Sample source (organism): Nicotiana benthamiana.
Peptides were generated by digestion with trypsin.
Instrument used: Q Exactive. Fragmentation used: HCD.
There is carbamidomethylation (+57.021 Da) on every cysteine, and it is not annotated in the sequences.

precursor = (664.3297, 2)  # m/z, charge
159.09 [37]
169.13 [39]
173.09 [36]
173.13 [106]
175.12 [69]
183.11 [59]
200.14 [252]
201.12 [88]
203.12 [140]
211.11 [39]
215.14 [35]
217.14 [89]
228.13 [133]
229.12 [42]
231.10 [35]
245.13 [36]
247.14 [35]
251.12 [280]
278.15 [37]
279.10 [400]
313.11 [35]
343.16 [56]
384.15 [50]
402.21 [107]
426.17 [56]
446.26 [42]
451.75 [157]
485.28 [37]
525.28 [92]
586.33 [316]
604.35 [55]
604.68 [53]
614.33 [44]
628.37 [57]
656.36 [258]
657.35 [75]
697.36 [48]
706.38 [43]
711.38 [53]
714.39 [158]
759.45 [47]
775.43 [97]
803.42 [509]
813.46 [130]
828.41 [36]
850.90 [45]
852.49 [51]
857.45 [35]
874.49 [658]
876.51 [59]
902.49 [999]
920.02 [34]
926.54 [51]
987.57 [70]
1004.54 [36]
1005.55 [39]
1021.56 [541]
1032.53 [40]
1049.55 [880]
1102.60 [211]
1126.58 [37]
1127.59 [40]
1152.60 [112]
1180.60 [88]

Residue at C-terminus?
Glutamate, symbol E.

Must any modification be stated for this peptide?
No, none to report.

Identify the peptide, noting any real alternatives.
RPPSAFFVFME [almost certain]

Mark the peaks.
internal-FV	247.14
y2	279.10
b7++	402.21
y3	426.17
b8++	451.75
b9++	525.28
a7	775.43
b7	803.42
a8	874.49
b8	902.49
a9	1021.56
b9-NH3	1032.53
b9	1049.55
a10	1152.60
b10	1180.60